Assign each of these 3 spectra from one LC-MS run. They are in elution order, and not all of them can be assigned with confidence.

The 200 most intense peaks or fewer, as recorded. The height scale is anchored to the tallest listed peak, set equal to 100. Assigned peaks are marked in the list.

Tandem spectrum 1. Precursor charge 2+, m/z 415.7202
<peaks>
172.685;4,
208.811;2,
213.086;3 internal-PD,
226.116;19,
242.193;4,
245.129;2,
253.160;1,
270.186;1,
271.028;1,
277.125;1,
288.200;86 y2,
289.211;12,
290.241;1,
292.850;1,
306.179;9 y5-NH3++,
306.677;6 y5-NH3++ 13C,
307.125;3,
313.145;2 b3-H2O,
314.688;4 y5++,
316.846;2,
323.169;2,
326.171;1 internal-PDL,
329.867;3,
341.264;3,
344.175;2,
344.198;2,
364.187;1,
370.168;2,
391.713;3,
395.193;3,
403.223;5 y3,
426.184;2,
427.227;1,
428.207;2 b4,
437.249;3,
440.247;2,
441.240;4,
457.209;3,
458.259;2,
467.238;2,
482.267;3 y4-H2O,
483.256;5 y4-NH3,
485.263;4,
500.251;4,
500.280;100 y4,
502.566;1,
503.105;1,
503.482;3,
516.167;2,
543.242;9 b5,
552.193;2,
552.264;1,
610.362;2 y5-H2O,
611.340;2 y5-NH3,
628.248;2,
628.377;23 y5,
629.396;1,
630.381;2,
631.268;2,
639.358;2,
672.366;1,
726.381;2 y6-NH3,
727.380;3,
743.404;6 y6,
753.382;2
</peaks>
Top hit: SDKPDLR
Confidence: 0.99
Also possible: none found
Share of listed intensity explained: 67%
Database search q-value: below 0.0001

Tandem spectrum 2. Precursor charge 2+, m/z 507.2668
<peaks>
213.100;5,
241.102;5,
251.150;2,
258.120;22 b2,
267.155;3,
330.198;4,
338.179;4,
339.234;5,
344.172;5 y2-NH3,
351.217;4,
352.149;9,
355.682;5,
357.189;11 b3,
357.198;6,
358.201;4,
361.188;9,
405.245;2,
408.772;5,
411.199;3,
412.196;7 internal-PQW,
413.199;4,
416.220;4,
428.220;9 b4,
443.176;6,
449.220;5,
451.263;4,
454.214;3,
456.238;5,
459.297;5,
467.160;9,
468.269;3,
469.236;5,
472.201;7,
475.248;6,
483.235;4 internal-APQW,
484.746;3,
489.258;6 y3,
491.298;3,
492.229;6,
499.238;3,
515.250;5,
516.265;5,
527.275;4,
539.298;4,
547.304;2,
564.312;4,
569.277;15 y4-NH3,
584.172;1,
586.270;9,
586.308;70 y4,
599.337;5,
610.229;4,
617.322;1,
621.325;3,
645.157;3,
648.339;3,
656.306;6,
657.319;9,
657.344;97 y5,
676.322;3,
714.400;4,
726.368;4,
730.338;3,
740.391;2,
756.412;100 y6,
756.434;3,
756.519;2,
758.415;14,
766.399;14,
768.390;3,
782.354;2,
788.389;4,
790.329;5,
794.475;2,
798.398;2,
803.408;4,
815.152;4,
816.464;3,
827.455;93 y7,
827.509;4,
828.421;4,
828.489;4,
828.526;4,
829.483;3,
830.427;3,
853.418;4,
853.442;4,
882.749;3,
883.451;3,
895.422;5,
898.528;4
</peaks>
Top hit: WAVAPQWR
Confidence: 0.99
Also possible: none found
Share of listed intensity explained: 56%
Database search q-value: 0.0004

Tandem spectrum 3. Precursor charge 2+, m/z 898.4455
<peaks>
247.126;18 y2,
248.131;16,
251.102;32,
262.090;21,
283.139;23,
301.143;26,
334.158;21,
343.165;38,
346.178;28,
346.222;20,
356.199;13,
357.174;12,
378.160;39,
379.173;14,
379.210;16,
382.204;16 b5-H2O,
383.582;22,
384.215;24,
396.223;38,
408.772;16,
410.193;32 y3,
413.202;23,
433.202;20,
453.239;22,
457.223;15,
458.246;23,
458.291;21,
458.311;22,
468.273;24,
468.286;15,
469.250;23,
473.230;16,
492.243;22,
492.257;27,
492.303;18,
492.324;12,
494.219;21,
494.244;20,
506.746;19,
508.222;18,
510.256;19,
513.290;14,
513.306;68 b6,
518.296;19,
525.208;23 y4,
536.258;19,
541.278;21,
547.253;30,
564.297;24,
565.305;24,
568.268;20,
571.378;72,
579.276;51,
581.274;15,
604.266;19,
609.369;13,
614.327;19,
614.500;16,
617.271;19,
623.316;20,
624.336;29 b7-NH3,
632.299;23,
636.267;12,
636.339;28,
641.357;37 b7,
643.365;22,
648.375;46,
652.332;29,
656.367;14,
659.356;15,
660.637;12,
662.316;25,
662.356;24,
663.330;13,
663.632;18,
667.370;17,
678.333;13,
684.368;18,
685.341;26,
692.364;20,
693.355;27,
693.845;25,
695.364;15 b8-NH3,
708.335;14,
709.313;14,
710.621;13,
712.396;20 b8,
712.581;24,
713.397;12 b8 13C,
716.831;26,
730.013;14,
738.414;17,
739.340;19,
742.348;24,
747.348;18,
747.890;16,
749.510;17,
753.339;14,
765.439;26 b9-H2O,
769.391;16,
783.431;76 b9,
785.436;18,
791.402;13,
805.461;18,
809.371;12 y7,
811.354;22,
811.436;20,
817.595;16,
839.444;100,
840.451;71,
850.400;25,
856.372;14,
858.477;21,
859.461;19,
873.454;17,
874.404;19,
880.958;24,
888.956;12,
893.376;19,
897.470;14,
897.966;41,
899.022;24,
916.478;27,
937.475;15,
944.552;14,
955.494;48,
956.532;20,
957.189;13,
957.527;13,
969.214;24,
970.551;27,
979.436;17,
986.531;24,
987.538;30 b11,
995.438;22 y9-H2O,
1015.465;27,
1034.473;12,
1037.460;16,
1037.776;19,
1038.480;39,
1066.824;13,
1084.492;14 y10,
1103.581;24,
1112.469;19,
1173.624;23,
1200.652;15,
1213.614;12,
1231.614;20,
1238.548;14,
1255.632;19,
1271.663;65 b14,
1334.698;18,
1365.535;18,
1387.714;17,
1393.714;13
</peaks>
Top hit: SAVAALQAAGFGQVDYVE
Confidence: 0.80
Also possible: none found

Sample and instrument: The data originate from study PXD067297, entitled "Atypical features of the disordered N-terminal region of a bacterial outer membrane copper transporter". This one is from Caulobacter vibrioides NA1000. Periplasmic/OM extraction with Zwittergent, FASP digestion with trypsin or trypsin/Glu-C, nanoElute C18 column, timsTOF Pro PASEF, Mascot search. Conditions of this sample: strain: NA1000; medium: PYE. Proteins were cut into peptides with trypsin. Mass spectrometer: timsTOF Pro.